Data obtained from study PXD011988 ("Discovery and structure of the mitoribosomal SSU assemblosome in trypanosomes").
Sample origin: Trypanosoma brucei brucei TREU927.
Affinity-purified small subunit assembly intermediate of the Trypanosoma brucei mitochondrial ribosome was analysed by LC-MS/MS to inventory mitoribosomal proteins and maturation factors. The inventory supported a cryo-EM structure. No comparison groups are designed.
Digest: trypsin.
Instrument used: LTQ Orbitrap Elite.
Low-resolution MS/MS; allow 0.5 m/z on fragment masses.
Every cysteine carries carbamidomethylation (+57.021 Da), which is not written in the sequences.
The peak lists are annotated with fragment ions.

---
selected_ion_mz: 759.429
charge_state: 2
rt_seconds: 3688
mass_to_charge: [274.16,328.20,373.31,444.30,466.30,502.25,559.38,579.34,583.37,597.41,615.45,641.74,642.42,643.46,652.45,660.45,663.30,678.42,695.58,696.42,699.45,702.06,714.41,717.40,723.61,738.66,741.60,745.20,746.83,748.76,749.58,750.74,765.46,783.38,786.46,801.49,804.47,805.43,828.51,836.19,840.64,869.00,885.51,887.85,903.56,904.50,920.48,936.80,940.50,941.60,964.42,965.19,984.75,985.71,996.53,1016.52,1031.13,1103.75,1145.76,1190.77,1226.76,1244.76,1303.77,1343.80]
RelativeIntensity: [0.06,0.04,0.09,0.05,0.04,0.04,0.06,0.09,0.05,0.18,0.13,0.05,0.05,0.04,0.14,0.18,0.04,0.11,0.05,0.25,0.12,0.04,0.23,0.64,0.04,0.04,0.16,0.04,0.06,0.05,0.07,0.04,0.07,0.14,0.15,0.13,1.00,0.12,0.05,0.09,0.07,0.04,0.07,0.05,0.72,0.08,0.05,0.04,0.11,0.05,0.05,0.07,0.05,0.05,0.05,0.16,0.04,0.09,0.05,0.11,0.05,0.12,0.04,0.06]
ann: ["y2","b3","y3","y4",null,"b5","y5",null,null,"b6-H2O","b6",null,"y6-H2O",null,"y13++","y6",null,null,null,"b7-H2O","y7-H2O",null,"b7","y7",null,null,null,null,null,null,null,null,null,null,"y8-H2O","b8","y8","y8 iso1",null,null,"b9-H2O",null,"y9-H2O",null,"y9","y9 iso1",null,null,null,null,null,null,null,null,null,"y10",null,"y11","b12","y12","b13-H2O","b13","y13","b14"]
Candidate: TLLSSLVSGTDAVVR, probability 99%
PTMs: none | Calculated mass: 1516.8461 Da | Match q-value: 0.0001 | Organism: Trypanosoma brucei | Residues the ladder does not order: T1-L2